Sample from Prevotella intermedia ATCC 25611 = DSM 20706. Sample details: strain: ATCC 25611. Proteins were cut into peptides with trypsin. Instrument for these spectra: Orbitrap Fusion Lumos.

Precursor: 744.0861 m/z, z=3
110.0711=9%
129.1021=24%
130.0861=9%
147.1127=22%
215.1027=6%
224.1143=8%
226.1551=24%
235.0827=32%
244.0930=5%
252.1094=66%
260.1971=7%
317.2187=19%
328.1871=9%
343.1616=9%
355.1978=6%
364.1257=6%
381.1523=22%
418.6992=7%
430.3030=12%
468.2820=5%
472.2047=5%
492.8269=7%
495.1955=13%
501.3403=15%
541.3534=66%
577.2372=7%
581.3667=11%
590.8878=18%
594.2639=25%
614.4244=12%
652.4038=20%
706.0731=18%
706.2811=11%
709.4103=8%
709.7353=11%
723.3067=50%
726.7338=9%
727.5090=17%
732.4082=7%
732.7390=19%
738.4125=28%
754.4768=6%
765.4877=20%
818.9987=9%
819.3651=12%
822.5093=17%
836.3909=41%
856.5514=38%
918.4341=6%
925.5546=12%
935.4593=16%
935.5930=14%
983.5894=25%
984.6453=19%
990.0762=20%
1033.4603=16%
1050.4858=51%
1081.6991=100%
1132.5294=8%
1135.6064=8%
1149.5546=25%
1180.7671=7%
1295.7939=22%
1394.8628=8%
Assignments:
110.0711  imm. H
129.1021  y1-H2O+
130.0861  y1-NH3+
147.1127  y1+
215.1027  VD internal
224.1143  a2+
226.1551  PK internal
235.0827  b2-NH3+
244.0930  EN internal
252.1094  b2+
260.1971  y2+
317.2187  y3+
328.1871  LVD internal
343.1616  ENV internal
355.1978  PKE internal
364.1257  b3-NH3+
381.1523  b3+
418.6992  b7++
430.3030  y4+
468.2820  PKEL internal
472.2047  ENVE internal
492.8269  y9++
495.1955  b4+
501.3403  y5+
541.3534  y10++
577.2372  b5-NH3+
581.3667  PKELL internal
590.8878  y11++
594.2639  b5+
614.4244  y6+
652.4038  PKELLA internal
706.0731  y19+++
706.2811  b6-NH3+
723.3067  b6+
727.5090  y7+
738.4125  precursor-NH3+++
754.4768  y14++
818.9987  y15++
819.3651  b7-NH3+
836.3909  b7+
856.5514  y8+
918.4341  b8-NH3+
925.5546  y17++
935.4593  b8+
984.6453  y9+
990.0762  y18++
1033.4603  b9-NH3+
1050.4858  b9+
1081.6991  y10+
1132.5294  b10-NH3+
1149.5546  b10+
1180.7671  y11+
1295.7939  y12+
1394.8628  y13+
ID: NHENVELVDVPKELLALGLK
Probability: 99%
PTMs: none
Formula: C100H168N26O31
Monoisotopic mass: 2229.2369 Da
Mass error: -0.2 ppm
Share of listed intensity explained: 88%
Backbone bonds with an ion: 19 of 19
Precursor neutral mass: 2229.236 Da
Stretches of unproven order: none